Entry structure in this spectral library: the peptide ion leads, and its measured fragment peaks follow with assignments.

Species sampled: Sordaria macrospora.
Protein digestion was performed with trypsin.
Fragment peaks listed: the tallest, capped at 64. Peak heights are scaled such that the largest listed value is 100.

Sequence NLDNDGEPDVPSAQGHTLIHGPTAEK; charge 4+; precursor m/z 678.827
-----
1643.83 / 100 [y16+]
213.09 / 24 [internal-PD]
1955.00 / 19 [y19+]
200.14 / 17 [a2+]
602.31 / 14 [y6+]
1625.83 / 13 [y16-H2O+]
1742.90 / 10 [y17+]
739.37 / 10 [y7+]
228.13 / 8 [b2+]
741.27 / 7 [b7-NH3+]
687.38 / 7
758.28 / 6 [b7+]
1459.76 / 6 [y14+]
312.16 / 6
774.40 / 5
773.91 / 5 [y15++]
1371.69 / 5 [y13-NH3+]
1042.53 / 5 [y20++]
905.49 / 5
1857.91 / 4 [y18+]
1260.66 / 4 [y12+]
923.96 / 4
301.80 / 4
798.90 / 4
1066.58 / 4 [y10+]
1138.51 / 4
230.08 / 3 [internal-DN]
965.53 / 3 [y9+]
852.45 / 3 [y8+]
1203.63 / 3 [y11+]
545.29 / 3 [y5+]
1204.36 / 3
578.27 / 3 [internal-PSAQGH]
345.10 / 2 [internal-DND]
970.38 / 2 [b9+]
284.16 / 2 [internal-VPS]
531.17 / 2
343.16 / 2 [b3+]
384.19 / 2 [internal-PSAQ]
416.14 / 2 [internal-NDGE]
749.37 / 2
652.67 / 2
749.88 / 2
798.39 / 2
649.33 / 2
1261.65 / 2
572.23 / 1 [b5+]
721.37 / 1 [y7-H2O+]
940.47 / 1
792.40 / 1
568.76 / 1
187.07 / 1 [internal-GE]
724.24 / 1
223.11 / 1
880.43 / 1
612.22 / 1 [b6-NH3+]
723.26 / 1
258.11 / 1
740.39 / 1
211.11 / 1 [b2-NH3+]
804.41 / 1
385.10 / 1
714.40 / 1
630.83 / 1 [y12++]
-----
Confidence in the match: firm

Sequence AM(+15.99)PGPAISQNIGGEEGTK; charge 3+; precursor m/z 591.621
-----
677.31 / 100 [y7+]
138.05 / 51
904.44 / 20 [y9+]
323.17 / 20 [internal-PGPA]
541.24 / 19 [b6+]
654.32 / 18 [b7+]
436.25 / 17 [internal-PGPAI]
790.39 / 17 [y8+]
219.08 / 15 [b2+]
202.05 / 15
765.39 / 14
1119.53 / 14 [y11+]
700.36 / 13
216.10 / 13 [internal-SQ]
620.29 / 12 [y6+]
305.18 / 11 [y3+]
267.15 / 10
242.15 / 9
434.22 / 9 [y4+]
408.26 / 9
983.46 / 8 [b10+]
887.41 / 7 [y9-NH3+]
878.47 / 7
129.10 / 7 [y1-H2O+]
330.14 / 7 [internal-SQN]
477.24 / 7 [b6-CH4SO+]
659.30 / 6 [y7-H2O+]
748.36 / 6
1102.49 / 6 [y11-NH3+]
1015.46 / 6 [y10-NH3+]
169.10 / 6 [internal-PA]
248.16 / 5 [y2+]
777.88 / 5 [y16++]
759.36 / 5
155.08 / 5 [b2-CH4SO+]
913.46 / 5
147.11 / 4 [y1+]
869.41 / 4 [b9+]
313.11 / 4
357.18 / 4 [internal-IGGE]
295.14 / 4
295.18 / 4
411.22 / 3
416.21 / 3 [y4-H2O+]
200.14 / 3
175.12 / 3
651.34 / 3
639.33 / 3
1232.60 / 3 [y12+]
252.13 / 3 [b3-CH4SO+]
526.25 / 3
824.40 / 3
505.27 / 3
738.40 / 3
127.09 / 3
130.09 / 2 [y1-NH3+]
523.29 / 2 [internal-PGPAIS]
197.62 / 2
375.17 / 2
244.09 / 2 [internal-GGE]
828.42 / 2
825.42 / 2
806.39 / 2
914.48 / 2
-----
Confidence in the match: firm

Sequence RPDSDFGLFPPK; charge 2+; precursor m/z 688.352
-----
1035.49 / 100 [b9+]
341.22 / 96 [y3+]
1007.49 / 45 [a9+]
888.42 / 41 [b8+]
120.08 / 30 [imm(F)]
244.17 / 28 [y2+]
775.34 / 11 [b7+]
786.41 / 11
571.25 / 9 [b5+]
860.42 / 9 [a8+]
887.47 / 8
986.53 / 8
369.19 / 7 [b3+]
290.15 / 7
147.11 / 7 [y1+]
254.16 / 6 [b2+]
488.29 / 6 [y4+]
129.10 / 6 [y1-H2O+]
323.21 / 6 [y3-H2O+]
1026.42 / 5
159.09 / 5
226.15 / 4 [y2-H2O+]
805.46 / 4 [y7+]
1017.48 / 4 [b9-H2O+]
253.18 / 4
990.46 / 4
389.22 / 4
1018.45 / 4 [b9-NH3+]
668.31 / 3
130.09 / 3 [y1-NH3+]
245.13 / 3 [internal-FP]
482.23 / 3
195.11 / 3 [internal-PP]
989.48 / 3
213.12 / 3
444.71 / 3 [b8++]
136.08 / 3
305.13 / 2
175.12 / 2
1189.48 / 2
322.15 / 2
1086.57 / 2
991.49 / 2
157.11 / 2
911.41 / 2
1219.58 / 1 [y11+]
1008.49 / 1
219.15 / 1
870.43 / 1
679.84 / 1 [parent-NH3++]
1247.60 / 1
361.22 / 1
679.35 / 1 [parent-H2O++]
1132.53 / 1 [b10+]
201.12 / 1
126.05 / 1
259.12 / 1
871.39 / 1 [b8-NH3+]
1122.54 / 1 [y10+]
110.07 / 1
-----
Confidence in the match: firm

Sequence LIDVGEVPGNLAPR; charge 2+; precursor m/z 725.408
-----
1009.54 / 100 [y10+]
342.20 / 56 [b3+]
1223.64 / 53 [y12+]
199.18 / 44 [a2+]
823.48 / 35 [y8+]
1108.61 / 24 [y11+]
227.17 / 21 [b2+]
952.52 / 20 [y9+]
286.14 / 11 [internal-VGE]
627.34 / 11 [b6+]
401.17 / 10 [internal-DVGE]
187.11 / 10 [internal-DV-CO]
514.25 / 9
272.17 / 9 [y2+]
613.32 / 7
413.28 / 6
500.23 / 5
385.21 / 5 [internal-IDVG]
441.27 / 5 [b4+]
399.22 / 5
215.10 / 5 [internal-DV]
187.07 / 4 [internal-GE]
707.37 / 4 [y7-NH3+]
272.12 / 4 [internal-DVG]
328.19 / 4 [internal-IDV]
229.12 / 4 [internal-ID]
136.08 / 3
498.29 / 3 [b5+]
383.15 / 3
129.10 / 3
175.12 / 2 [y1+]
1078.58 / 2
568.30 / 2
382.21 / 2
1224.66 / 2
126.45 / 2
357.21 / 2
396.24 / 2
585.33 / 2
453.25 / 1 [internal-PGNLA]
579.28 / 1
147.11 / 1
609.32 / 1 [b6-H2O+]
436.21 / 1
120.08 / 1
496.24 / 1
582.31 / 1
255.15 / 1 [y2-NH3+]
595.30 / 1
512.31 / 1
371.16 / 1
354.21 / 1
427.30 / 1
787.36 / 1
281.22 / 1
269.12 / 1 [internal-PGN]
197.13 / 1 [internal-VP]
-----
Confidence in the match: firm

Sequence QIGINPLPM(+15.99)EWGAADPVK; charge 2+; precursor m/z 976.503
-----
1216.56 / 100 [y11+]
1426.71 / 75 [y13+]
1152.57 / 71 [y11-CH4SO+]
1362.70 / 62 [y13-CH4SO+]
343.23 / 36 [y3+]
1540.74 / 35 [y14+]
367.23 / 30
874.34 / 30
299.17 / 29 [b3+]
509.27 / 27 [b5-NH3+]
214.15 / 24 [a2+]
1476.74 / 21 [b14-H2O+]
608.79 / 20 [y11++]
285.15 / 17 [internal-GIN]
843.43 / 16 [y8+]
810.34 / 15
242.15 / 15 [b2+]
508.29 / 15 [b5-H2O+]
657.36 / 14 [y7+]
281.16 / 14 [b3-H2O+]
395.23 / 14 [b4-NH3+]
143.12 / 12 [internal-IG-CO]
967.48 / 12 [parent-H2O++]
1084.46 / 12
935.48 / 12
197.13 / 11 [internal-PV]
394.24 / 11 [b4-H2O+]
147.11 / 11 [y1+]
526.29 / 10 [b5+]
1198.52 / 10
1329.62 / 10
183.15 / 9
412.25 / 9 [b4+]
606.32 / 9 [b6-NH3+]
325.18 / 9
301.84 / 9
1646.82 / 8
228.13 / 8 [internal-IN]
366.25 / 8
171.11 / 8 [internal-IG]
1710.86 / 7 [y16+]
175.12 / 7
736.44 / 6 [b7+]
1153.55 / 6
196.14 / 6
1427.67 / 6
1591.76 / 5 [b15-H2O+]
1265.62 / 5
972.46 / 5 [y9+]
384.26 / 5 [a4+]
1212.53 / 5
718.42 / 5 [b7-H2O+]
458.26 / 5 [y4+]
1527.71 / 4
169.13 / 4 [internal-PV-CO]
225.12 / 4 [b2-NH3+]
481.28 / 4
958.48 / 4
136.07 / 4
282.14 / 4 [b3-NH3+]
713.85 / 4 [y13++]
374.13 / 4 [internal-PM(+15.99)E]
1550.85 / 4
944.44 / 4
-----
Confidence in the match: firm